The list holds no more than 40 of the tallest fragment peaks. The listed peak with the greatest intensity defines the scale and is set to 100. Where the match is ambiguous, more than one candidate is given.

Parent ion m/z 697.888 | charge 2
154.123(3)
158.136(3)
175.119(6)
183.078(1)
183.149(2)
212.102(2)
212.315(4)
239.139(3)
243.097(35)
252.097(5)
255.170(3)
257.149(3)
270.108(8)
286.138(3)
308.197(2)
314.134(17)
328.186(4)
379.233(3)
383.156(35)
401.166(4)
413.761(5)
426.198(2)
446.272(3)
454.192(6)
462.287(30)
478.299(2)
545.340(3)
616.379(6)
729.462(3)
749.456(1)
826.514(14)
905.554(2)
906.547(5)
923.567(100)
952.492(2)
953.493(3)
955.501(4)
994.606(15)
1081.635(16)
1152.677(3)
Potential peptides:
1. (+42.01)-AEASAPPIAVSALR: high
PTMs: acetylation on the N-terminus
Elemental formula: C61H103N17O20
Explained intensity: 86%
Backbone bonds with an ion: 10 of 13
Protein: RRM domain-containing protein (CHLRE_02g101950v5, A0A2K3E2C0)
Neutral mass: 1393.761 Da
Explained peaks:
175.119: y1
243.097: b2
286.138: a3
308.197: internal PPI
314.134: b3
379.233: internal APPI
383.156: b4-H2O
401.166: b4
413.761: y8^2
446.272: y4
454.192: b5-H2O
462.287: y9^2
478.299: internal PPIAV
545.340: y5
616.379: y6
729.462: y7
826.514: y8
905.554: y9-H2O
906.547: y9-NH3
923.567: y9
994.606: y10
1081.635: y11
1152.677: y12

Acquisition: Source organism: Chlamydomonas reinhardtii. Conditions of this sample: material: cells; extract: N-terminal peptides enriched by strong cation exchange; mix: wild type (light label) and metacaspase mutant (heavy label). The digest was prepared with trypsin. Acquired on Q Exactive HF with HCD.